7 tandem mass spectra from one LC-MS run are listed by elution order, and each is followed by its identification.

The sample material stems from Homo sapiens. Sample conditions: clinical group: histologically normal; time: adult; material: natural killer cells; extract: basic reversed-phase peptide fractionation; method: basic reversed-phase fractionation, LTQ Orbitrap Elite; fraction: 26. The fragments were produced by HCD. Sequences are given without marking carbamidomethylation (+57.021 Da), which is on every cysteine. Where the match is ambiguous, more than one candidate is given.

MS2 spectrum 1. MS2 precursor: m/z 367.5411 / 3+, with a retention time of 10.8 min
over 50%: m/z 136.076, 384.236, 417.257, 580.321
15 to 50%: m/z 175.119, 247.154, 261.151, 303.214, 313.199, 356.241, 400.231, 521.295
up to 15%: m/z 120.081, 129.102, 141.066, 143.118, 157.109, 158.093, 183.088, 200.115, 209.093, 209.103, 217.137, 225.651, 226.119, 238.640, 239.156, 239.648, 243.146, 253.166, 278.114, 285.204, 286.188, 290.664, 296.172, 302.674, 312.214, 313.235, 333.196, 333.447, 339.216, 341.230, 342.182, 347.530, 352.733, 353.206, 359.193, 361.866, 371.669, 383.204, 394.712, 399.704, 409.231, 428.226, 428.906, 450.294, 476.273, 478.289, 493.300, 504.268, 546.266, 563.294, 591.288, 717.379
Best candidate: [Carbamyl]-RLAHYNKR, 99%
Modified residues: carbamylation on the N-terminus | Error: +1.4 ppm | Bond coverage: 7 of 7
Assigned peaks:
* 384.236 = b3
* 580.321 = y4
* 136.076 = imm. Y
* 417.257 = y3
* 175.119 = y1
* 521.295 = b4
* 356.241 = a3
* 400.231 = y3-NH3
* 261.151 = b4++
* 303.214 = y2
* 313.199 = b2
* 361.866 = precursor-NH3+++
* 493.300 = a4
* 563.294 = y4-NH3
* 200.115 = b1
* 504.268 = b4-NH3
* 359.193 = y5++
* 285.204 = a2
* 290.664 = y4++
* 286.188 = y2-NH3
* 296.172 = b2-NH3
* 717.379 = y5
* 158.093 = y1-NH3
* 243.146 = int. NK
* 394.712 = y6++
* 399.704 = b6++
* 278.114 = int. YN
* 157.109 = y1-H2O
* 209.103 = int. AH

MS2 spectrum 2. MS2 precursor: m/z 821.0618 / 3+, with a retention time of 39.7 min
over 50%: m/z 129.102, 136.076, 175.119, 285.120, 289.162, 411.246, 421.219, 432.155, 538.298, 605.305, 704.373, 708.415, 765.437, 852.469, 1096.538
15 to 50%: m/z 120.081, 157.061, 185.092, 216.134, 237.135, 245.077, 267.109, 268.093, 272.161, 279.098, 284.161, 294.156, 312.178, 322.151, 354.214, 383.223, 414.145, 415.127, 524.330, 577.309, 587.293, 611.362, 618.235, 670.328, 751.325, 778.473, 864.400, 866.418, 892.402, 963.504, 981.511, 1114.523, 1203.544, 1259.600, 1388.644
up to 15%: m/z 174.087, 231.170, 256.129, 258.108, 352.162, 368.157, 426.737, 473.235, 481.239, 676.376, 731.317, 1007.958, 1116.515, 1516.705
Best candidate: [Carbamyl]-QQMWISKQEYDESGPSIVHR, 99%
Modified residues: carbamylation on the N-terminus | Error: +5.8 ppm | Bond coverage: 14 of 19
Assigned peaks:
* 765.437 = y7
* 852.469 = y8
* 708.415 = y6
* 175.119 = y1
* 1096.538 = y10
* 136.076 = imm. Y
* 411.246 = y3
* 981.511 = y9
* 312.178 = y2
* 611.362 = y5
* 1259.600 = y11
* 866.418 = y15++
* 414.145 = b3-NH3
* 1388.644 = y12
* 524.330 = y4
* 383.223 = y7++
* 963.504 = y9-H2O
* 473.235 = b7++
* 1516.705 = y13
* 426.737 = y8++

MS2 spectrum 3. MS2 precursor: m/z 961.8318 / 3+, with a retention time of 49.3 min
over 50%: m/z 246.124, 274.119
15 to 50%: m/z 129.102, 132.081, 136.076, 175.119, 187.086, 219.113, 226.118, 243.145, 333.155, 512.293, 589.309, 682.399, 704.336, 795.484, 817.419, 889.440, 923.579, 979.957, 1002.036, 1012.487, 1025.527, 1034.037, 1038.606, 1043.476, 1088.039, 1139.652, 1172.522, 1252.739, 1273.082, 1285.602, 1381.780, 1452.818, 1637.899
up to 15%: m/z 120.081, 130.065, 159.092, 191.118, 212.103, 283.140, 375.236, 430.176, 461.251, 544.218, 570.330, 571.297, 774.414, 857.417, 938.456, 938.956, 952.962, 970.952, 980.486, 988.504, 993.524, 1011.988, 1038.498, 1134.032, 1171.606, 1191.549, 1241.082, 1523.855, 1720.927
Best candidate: FANKQDLPNAM[Oxidation]NAAEITDKLGLHSLR, 99%
Modified residues: oxidation on M11 | Error: +0.9 ppm | Bond coverage: 19 of 25
Assigned peaks:
* 682.399 = y6
* 1034.037 = y19++
* 1139.652 = y10
* 1452.818 = y13
* 1002.036 = y19-CH4SO++
* 923.579 = y8
* 817.419 = b7
* 795.484 = y7
* 1252.739 = y11
* 1381.780 = y12
* 512.293 = y4
* 175.119 = y1
* 1038.606 = y9
* 1637.899 = y15
* 589.309 = b5
* 219.113 = b2
* 1025.527 = y19-NH3++
* 243.145 = int. NK
* 333.155 = b3
* 704.336 = b6
* 283.140 = int. PNA
* 1720.927 = y16-CH4SO
* 461.251 = b4
* 191.118 = a2
* 375.236 = y3
* 1523.855 = y14
* 212.103 = int. PN
* 430.176 = int. PNAM[Oxidation]
* 570.330 = y10++
* 120.081 = imm. F
* 571.297 = b5-H2O
* 544.218 = int. PNAM[Oxidation]N

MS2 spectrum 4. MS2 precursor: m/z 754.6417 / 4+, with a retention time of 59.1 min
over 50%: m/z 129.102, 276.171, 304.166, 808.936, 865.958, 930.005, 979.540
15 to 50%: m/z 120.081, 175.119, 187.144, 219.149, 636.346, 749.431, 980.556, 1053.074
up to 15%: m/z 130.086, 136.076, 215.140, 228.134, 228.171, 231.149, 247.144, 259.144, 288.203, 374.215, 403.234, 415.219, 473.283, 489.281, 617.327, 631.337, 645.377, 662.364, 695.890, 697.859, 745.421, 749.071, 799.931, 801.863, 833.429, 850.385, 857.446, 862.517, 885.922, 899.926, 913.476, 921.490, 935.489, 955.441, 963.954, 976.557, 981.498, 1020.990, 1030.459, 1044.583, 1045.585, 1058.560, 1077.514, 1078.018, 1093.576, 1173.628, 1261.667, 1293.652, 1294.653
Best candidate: YQM[Oxidation]GSTKVFVKNPESLFLLEEVRER, 90%
Modified residues: oxidation on M3 | Error: -5.3 ppm | Bond coverage: 7 of 24
Assigned peaks:
* 808.936 = y13++
* 930.005 = y15++
* 865.958 = y14++
* 979.540 = y16++
* 1053.074 = y17++
* 175.119 = y1
* 219.149 = int. VF-CO
* 120.081 = imm. F
* 136.076 = imm. Y
* 857.446 = y14-NH3++
* 247.144 = int. VF
* 228.171 = int. KV
* 695.890 = y11++
* 1093.576 = b10-CH4SO
* 921.490 = y15-NH3++
* 799.931 = y13-H2O++
* 1173.628 = y9-NH3
* 489.281 = int. FVKN
Likely also present: KFFYSDQNVDSRDPVQLNLLYVQAR (4+), giving b2 276.171, y3 374.215, y4 473.283, y5 636.346, y6 749.431, y7 862.517, y8 976.557, b8 1030.459

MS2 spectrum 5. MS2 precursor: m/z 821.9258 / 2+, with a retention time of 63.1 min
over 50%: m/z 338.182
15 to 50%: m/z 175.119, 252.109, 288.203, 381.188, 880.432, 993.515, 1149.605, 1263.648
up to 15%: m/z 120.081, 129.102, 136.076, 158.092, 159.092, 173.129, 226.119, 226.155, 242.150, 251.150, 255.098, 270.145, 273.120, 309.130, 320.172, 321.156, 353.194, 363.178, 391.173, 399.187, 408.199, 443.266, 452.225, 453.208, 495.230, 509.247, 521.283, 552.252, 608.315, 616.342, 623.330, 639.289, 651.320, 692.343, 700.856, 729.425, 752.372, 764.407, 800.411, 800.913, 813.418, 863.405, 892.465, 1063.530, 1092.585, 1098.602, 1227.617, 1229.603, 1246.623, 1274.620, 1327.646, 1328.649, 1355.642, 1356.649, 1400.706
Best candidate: [Acetyl]-SLHNGVIQLWDYR, 99%
Modified residues: acetylation on the N-terminus | Error: +6.5 ppm | Bond coverage: 11 of 12
Assigned peaks:
* 338.182 = y2
* 1263.648 = y10
* 1149.605 = y9
* 993.515 = y7
* 175.119 = y1
* 252.109 = int. HN
* 880.432 = y6
* 700.856 = y11++
* 1246.623 = y10-NH3
* 752.372 = y5
* 1092.585 = y8
* 639.289 = y4
* 453.208 = y3
* 251.150 = int. LH
* 1400.706 = y11
* 136.076 = imm. Y
* 242.150 = int. IQ
* 408.199 = int. HNGV
* 320.172 = y2-H2O
* 321.156 = y2-NH3
* 692.343 = y11-NH3++
* 309.130 = int. HNG
* 159.092 = imm. W
* 863.405 = y6-NH3
* 158.092 = y1-NH3

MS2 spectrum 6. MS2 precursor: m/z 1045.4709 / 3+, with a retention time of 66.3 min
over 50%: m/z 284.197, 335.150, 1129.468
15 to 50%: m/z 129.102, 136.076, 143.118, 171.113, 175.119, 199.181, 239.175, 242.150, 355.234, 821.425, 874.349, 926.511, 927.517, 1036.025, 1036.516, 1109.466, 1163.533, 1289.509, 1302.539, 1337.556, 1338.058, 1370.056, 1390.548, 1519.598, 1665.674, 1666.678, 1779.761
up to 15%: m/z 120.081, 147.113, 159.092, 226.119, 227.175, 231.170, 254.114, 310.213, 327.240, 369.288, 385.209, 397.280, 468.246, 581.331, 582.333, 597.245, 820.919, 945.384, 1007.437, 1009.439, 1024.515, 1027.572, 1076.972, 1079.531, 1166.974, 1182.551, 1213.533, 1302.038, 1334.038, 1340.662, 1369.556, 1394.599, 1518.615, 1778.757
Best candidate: GLLIAGYDDM[Oxidation]GPHIFQTCPSANYFDCR, 99%
Modified residues: oxidation on M10 | Error: +5.6 ppm | Bond coverage: 15 of 26
Assigned peaks:
* 284.197 = b3
* 335.150 = y2
* 1129.468 = y9
* 171.113 = b2
* 1666.678 = y13 M+1
* 1338.058 = y23-CH4SO++ M+1
* 1665.674 = y13
* 175.119 = y1
* 199.181 = int. LL-CO
* 242.150 = int. IAG
* 1370.056 = y23++ M+1
* 143.118 = a2
* 355.234 = int. LIAG
* 1390.548 = y11
* 1289.509 = y10
* 136.076 = imm. Y
* 1779.761 = y14 M+1
* 1337.556 = y23-CH4SO++
* 874.349 = y6
* 227.175 = int. LL
* 397.280 = b4
* 1518.615 = y12
* 1302.038 = y22-CH4SO++
* 1778.757 = y14
* 1369.556 = y23++
* 120.081 = imm. F
* 1334.038 = y22++
* 945.384 = y7
* 597.245 = y4
* 369.288 = a4

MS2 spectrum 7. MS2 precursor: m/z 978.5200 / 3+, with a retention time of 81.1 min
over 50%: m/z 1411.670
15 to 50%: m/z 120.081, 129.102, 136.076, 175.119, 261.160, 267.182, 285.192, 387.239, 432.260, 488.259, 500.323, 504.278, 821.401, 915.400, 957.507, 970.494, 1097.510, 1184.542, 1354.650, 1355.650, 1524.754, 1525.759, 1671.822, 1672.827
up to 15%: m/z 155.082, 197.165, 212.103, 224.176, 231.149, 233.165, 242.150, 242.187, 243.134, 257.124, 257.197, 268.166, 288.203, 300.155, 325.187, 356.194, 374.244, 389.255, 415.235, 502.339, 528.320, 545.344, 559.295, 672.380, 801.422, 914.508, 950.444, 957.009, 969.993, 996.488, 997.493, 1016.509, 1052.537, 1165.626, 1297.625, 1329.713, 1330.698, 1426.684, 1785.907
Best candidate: [Carbamyl]-PKEPEQLRKLFIGGLSFETTDESLR, 99%
Modified residues: carbamylation on the N-terminus | Error: +3.0 ppm | Bond coverage: 13 of 24
Assigned peaks:
* 1411.670 = y13
* 1525.759 = y14 M+1
* 1524.754 = y14
* 1184.542 = y10
* 1672.827 = y15 M+1
* 504.278 = y4
* 1354.650 = y12
* 1355.650 = y12 M+1
* 120.081 = imm. F
* 175.119 = y1
* 1671.822 = y15
* 957.507 = y17++ M+1
* 821.401 = y7
* 1097.510 = y9
* 950.444 = y8
* 1297.625 = y11
* 502.339 = int. KLFI
* 288.203 = y2
* 957.009 = y17++
* 389.255 = int. KLF
* 374.244 = int. LFI